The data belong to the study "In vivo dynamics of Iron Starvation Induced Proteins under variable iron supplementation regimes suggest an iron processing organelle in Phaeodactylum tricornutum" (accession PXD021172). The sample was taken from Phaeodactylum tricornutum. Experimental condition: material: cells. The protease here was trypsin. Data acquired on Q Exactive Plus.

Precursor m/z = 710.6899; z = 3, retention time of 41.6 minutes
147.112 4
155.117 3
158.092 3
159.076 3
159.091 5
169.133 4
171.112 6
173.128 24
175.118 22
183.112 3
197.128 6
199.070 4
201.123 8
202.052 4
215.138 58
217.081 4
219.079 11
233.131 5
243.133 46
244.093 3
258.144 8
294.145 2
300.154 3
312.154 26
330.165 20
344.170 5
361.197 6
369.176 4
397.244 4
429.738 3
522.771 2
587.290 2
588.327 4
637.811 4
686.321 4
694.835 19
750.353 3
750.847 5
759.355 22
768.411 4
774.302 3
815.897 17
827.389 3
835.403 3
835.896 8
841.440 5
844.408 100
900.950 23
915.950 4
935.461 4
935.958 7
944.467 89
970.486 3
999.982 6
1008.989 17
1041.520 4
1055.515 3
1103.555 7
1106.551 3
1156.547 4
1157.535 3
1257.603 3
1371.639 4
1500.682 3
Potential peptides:
#1 LESIGLENTEE(cam)NRQVWR (confidence 0.45)
#2 LESIGLENTE(cam)ENRQVWR (confidence 0.40)
Positional isomers that this scan does not fully resolve.
Protein's organism: Phaeodactylum tricornutum; Neutral mass: 2129.048 Da
Peak identities (best match): 158.09 -> y_1-NH3 | 159.09 -> immonium W | 171.11 -> internal-IG | 173.13 -> internal-SI-CO | 175.12 -> y_1 | 183.11 -> internal-SI-H2O | 199.07 -> internal-ES-H2O | 201.12 -> internal-SI | 215.14 -> a_2 | 217.08 -> internal-ES | 243.13 -> b_2 | 244.09 -> internal-EN | 258.14 -> internal-SIG | 300.15 -> internal-GLE | 312.15 -> b_3-H2O | 330.17 -> b_3 | 344.17 -> y_2-NH3 | 361.20 -> y_2 | 429.74 -> y_6++ | 522.77 -> y_7++ | 587.29 -> y_8++ | 588.33 -> y_4 | 637.81 -> y_9++ | 686.32 -> y_10-NH3++ | 694.84 -> y_10++ | 750.35 -> y_11-H2O++ | 750.85 -> y_11-NH3++ | 759.36 -> y_11++ | 815.90 -> y_12++ | 827.39 -> b_14-NH3++ | 835.40 -> y_13-H2O++ | 835.90 -> b_14++ | 841.44 -> y_6-NH3 | 844.41 -> y_13++ | 900.95 -> y_14++ | 935.46 -> y_15-H2O++ | 935.96 -> y_15-NH3++ | 944.47 -> y_15++ | 999.98 -> y_16-H2O++ | 1008.99 -> y_16++ | 1156.55 -> y_8-NH3 | 1257.60 -> y_9-NH3 | 1371.64 -> y_10-NH3 | 1500.68 -> y_11-NH3